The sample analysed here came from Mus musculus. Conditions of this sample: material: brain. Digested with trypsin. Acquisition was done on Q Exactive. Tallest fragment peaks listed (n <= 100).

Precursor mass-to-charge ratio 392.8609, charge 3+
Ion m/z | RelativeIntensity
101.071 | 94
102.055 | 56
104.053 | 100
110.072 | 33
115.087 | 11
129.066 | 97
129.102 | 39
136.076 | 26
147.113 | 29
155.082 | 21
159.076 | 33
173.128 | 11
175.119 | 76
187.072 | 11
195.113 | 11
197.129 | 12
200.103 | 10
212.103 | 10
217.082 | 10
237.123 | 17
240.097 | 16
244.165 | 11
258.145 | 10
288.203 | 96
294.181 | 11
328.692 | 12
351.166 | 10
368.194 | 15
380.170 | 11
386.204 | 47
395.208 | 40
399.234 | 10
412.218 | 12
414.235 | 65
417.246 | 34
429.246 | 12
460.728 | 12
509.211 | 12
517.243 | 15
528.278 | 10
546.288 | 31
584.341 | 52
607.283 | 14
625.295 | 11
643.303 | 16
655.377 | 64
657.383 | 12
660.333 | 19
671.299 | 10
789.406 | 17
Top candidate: KEQMNEELR
Confidence in the match: 0.99
Elemental formula: C47H81N15O18S
Precursor error: +0.3 ppm
Explained intensity: 44%
Source protein: Potassium voltage-gated channel subfamily B member 2 (Kcnb2, A6H8H5)
Residues: 145-153
Organism: Mus musculus
Measured neutral mass: 1175.561 Da
Order not fixed by the main ion series: K1-E2
Peak identities:
  104.053 imm. M
  288.203 y2
  101.071 imm. Q
  175.119 y1
  102.055 imm. E
  386.204 b3
  417.246 y3
  546.288 y4
  660.333 y5
  643.303 y5-NH3
  368.194 b3-H2O
  517.243 b4
  258.145 b2
  399.234 y3-H2O
  528.278 y4-H2O